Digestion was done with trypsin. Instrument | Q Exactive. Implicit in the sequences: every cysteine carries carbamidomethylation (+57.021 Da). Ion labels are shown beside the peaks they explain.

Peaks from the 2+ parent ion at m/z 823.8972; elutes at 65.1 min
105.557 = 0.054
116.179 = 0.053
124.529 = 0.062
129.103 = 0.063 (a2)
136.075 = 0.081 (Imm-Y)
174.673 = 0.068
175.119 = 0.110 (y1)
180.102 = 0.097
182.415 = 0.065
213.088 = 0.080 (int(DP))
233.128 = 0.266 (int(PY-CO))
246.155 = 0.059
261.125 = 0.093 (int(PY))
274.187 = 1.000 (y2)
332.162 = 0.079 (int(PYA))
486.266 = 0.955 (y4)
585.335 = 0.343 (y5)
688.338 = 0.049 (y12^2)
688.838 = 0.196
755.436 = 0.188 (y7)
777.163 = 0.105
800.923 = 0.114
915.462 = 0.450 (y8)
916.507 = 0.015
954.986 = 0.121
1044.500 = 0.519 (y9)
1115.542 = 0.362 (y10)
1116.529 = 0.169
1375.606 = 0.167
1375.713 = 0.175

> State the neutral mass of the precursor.
That works out to 1645.780 Da: (m/z − 1.00728) × 2.

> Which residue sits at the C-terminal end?
Arginine, written R.

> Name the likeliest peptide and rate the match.
GVDPYAECGIVPDVR
Match confidence: near certain, 99%

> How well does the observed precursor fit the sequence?
The expected m/z is 823.8958, making the error +1.7 ppm.